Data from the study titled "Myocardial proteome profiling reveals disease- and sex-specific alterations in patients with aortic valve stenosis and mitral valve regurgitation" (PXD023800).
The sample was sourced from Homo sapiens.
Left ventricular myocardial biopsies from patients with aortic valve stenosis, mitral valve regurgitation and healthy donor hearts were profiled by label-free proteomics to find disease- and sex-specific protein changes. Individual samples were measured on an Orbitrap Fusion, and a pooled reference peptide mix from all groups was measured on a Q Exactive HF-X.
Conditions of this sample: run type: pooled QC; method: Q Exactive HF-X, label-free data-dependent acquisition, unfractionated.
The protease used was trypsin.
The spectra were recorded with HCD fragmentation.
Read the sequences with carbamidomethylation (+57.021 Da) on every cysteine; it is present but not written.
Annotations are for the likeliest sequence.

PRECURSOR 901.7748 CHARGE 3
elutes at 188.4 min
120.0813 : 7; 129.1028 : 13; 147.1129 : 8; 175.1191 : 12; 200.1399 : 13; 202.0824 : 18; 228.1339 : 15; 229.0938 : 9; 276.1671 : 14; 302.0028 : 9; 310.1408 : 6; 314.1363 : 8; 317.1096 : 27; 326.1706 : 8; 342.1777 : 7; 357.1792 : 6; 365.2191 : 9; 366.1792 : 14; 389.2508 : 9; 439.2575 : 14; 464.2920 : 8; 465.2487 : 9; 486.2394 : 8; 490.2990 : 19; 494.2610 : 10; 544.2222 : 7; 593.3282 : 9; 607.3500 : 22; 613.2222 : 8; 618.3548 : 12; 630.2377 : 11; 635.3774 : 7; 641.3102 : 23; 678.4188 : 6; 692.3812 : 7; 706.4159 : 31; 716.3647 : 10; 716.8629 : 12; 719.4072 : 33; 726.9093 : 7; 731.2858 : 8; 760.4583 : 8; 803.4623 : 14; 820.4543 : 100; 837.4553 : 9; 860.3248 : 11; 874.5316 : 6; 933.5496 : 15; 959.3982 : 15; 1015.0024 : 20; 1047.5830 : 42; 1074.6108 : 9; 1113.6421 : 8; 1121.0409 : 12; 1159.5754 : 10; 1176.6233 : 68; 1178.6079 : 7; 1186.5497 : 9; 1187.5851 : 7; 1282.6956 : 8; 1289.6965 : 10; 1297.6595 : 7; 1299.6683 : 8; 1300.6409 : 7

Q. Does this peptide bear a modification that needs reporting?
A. Modifications to report: none.

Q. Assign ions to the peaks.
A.
175.1191	y1
276.1671	y2
389.2508	y3
490.2990	y4
618.3548	y5
719.4072	y6
820.4543	y7
1047.5830	y9
1176.6233	y10
1289.6965	y11
202.0824	b2
317.1096	b3
630.2377	b6
731.2858	b7
860.3248	b8
959.3982	b9
200.1399	NL-CO internal
228.1339	NL internal
229.0938	NN internal
314.1363	PDT internal
342.1777	NLN internal
357.1792	NIE internal
544.2222	PDTTE internal

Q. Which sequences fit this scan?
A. SNDPDTTEVNLNNIENITTQTLTR, probability 0.99